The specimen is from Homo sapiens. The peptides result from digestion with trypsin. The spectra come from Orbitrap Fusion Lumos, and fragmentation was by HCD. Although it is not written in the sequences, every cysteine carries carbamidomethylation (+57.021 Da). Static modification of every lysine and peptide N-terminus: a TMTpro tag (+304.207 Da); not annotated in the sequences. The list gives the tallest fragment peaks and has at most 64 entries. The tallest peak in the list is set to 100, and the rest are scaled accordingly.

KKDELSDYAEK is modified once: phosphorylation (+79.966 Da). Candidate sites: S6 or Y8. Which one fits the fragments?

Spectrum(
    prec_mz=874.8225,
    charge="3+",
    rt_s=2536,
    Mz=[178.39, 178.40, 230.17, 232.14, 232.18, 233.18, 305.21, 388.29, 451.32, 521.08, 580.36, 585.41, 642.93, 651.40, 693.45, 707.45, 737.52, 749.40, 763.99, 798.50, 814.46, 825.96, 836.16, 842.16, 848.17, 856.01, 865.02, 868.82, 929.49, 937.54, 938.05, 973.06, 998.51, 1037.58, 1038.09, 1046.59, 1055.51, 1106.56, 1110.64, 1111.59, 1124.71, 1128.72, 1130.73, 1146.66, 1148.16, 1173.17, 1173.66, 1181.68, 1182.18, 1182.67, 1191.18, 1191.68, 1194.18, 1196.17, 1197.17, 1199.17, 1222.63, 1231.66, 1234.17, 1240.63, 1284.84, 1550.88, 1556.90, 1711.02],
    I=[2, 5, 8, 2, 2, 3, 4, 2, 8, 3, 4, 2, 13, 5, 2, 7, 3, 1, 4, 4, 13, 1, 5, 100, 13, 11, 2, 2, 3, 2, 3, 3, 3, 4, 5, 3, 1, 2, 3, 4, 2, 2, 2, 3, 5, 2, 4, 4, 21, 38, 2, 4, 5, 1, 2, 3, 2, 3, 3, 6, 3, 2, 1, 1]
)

The modification must be on S6, not on Y8, to fit y4+ at 814.46 and y5+ at 929.49. The modification lies on S6, hence KKDELS[Phospho]DYAEK.

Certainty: 99%
Ions assigned: 451.32 [y1+ +K], 580.36 [y2+ +E], 651.40 [y3+ +A], 814.46 [y4+ +Y], 929.49 [y5+ +D], 737.52 [b1+ +K], 585.41 [b2++ +K], 1284.84 [b3+ +D], 642.93 [b3++], 707.45 [b4++ +E], 763.99 [b5++ +L], 998.51 [y6-H3PO4+], 1111.59 [y7-H3PO4+], 1240.63 [y8-H3PO4+], 798.50 [b6-H3PO4++], 1711.02 [b7-H3PO4+], 856.01 [b7-H3PO4++], 937.54 [b8-H3PO4++], 973.06 [b9-H3PO4++], 1037.58 [b10-H3PO4++], 842.16 [p-H3PO4+++], 868.82 [p-H2O+++], 305.21 [intact tag], 938.05 [b8-H3PO4++ 13C], 1038.09 [b10-H3PO4++ 13C]